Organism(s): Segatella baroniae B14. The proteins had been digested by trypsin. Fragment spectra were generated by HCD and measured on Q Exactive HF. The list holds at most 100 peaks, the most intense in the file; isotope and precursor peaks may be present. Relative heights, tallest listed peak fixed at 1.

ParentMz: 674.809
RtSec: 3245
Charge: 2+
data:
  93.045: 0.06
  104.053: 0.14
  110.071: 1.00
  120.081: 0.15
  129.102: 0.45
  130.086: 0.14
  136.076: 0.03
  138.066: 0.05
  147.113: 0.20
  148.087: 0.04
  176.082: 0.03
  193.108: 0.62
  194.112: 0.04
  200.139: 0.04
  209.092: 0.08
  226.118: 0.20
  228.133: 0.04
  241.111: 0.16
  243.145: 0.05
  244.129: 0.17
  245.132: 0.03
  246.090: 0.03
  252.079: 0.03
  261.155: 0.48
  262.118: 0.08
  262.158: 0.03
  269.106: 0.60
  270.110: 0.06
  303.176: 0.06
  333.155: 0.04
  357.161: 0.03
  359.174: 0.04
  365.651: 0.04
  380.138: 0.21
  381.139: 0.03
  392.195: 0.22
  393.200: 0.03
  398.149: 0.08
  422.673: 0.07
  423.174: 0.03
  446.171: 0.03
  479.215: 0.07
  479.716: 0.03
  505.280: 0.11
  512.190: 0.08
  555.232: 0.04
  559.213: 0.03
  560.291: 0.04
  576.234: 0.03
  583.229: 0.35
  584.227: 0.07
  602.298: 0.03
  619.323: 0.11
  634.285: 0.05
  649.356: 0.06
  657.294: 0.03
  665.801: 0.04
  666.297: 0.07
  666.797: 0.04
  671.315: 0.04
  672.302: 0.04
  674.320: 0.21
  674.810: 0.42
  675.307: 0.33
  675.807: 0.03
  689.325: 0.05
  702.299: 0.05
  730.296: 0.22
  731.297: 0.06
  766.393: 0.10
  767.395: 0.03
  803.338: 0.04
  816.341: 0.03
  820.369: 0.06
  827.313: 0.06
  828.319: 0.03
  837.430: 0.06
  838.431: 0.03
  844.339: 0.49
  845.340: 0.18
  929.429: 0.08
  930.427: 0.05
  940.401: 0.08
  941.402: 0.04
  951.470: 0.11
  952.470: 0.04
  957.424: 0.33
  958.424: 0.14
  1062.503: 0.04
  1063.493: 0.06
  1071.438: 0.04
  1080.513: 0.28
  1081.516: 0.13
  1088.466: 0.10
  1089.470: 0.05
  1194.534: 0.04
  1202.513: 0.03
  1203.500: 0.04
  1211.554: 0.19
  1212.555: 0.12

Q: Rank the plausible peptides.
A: HMENAFNLMNK (0.99)

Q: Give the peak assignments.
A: 104.053 -> immonium M; 110.071 -> immonium H; 120.081 -> immonium F; 129.102 -> y1-H2O; 130.086 -> y1-NH3; 147.113 -> y1; 200.139 -> internal NL-CO; 228.133 -> internal NL; 241.111 -> a2; 243.145 -> y2-H2O; 244.129 -> y2-NH3; 245.132 -> internal LM; 246.090 -> internal MN; 261.155 -> y2; 262.118 -> internal FN; 262.158 -> y2 isotope; 269.106 -> b2; 270.110 -> b2 isotope; 333.155 -> internal NAF; 359.174 -> internal NLM; 365.651 -> b6++; 380.138 -> b3-H2O; 381.139 -> b3-H2O isotope; 392.195 -> y3; 393.200 -> y3 isotope; 398.149 -> b3; 422.673 -> b7++; 423.174 -> b7++ isotope; 446.171 -> internal MENA; 479.215 -> b8++; 479.716 -> b8++ isotope; 505.280 -> y4; 512.190 -> b4; 555.232 -> a5; 583.229 -> b5; 584.227 -> b5 isotope; 602.298 -> y5-NH3; 619.323 -> y5; 665.801 -> prec-H2O++; 666.297 -> prec-NH3++; 666.797 -> prec-NH3++ isotope; 674.810 -> prec++; 675.307 -> prec++ isotope; 675.807 -> prec++ 2nd isotope; 702.299 -> a6; 730.296 -> b6; 731.297 -> b6 isotope; 766.393 -> y6; 767.395 -> y6 isotope; 816.341 -> a7; 827.313 -> b7-NH3; 828.319 -> b7-NH3 isotope; 837.430 -> y7; 838.431 -> y7 isotope; 844.339 -> b7; 845.340 -> b7 isotope; 929.429 -> a8; 930.427 -> a8 isotope; 940.401 -> b8-NH3; 941.402 -> b8-NH3 isotope; 951.470 -> y8; 952.470 -> y8 isotope; 957.424 -> b8; 958.424 -> b8 isotope; 1062.503 -> y9-H2O; 1063.493 -> y9-NH3; 1071.438 -> b9-NH3; 1080.513 -> y9; 1081.516 -> y9 isotope; 1088.466 -> b9; 1089.470 -> b9 isotope; 1194.534 -> y10-NH3; 1202.513 -> b10; 1211.554 -> y10; 1212.555 -> y10 isotope